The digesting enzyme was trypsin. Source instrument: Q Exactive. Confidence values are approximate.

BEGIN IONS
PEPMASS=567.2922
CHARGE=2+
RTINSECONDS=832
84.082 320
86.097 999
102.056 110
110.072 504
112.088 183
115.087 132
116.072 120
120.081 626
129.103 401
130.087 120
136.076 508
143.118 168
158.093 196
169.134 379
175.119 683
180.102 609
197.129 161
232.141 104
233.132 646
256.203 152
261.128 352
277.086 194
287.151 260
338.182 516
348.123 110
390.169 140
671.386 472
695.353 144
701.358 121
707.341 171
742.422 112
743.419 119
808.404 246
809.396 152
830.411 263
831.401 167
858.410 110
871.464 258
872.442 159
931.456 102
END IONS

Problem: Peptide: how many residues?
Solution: Residues: 8.

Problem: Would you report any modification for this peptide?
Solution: No, none to report.

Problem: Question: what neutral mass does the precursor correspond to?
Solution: 1132.570 Da, found by subtracting 1.00728 from the m/z and multiplying the difference by 2.

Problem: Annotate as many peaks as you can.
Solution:
| m/z | ion |
|---|---|
| 102.056 | imm(E) |
| 112.088 | imm(R-17) |
| 120.081 | imm(F) |
| 136.076 | imm(Y) |
| 158.093 | y1-17 |
| 175.119 | y1 |
| 287.151 | b2-17 |
| 695.353 | b5 |
| 701.358 | y5 |
| 830.411 | y6 |
| 858.410 | b6 |

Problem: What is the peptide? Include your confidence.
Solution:
1. FREVYYTR - 99%
Probably co-isolated: IM[Oxidation]EAPTQLGR, charge 2, m/z 566.30; its peaks: y2 232.141, b2 261.128, b3 390.169, y6 671.386, y7 742.422, y8 871.464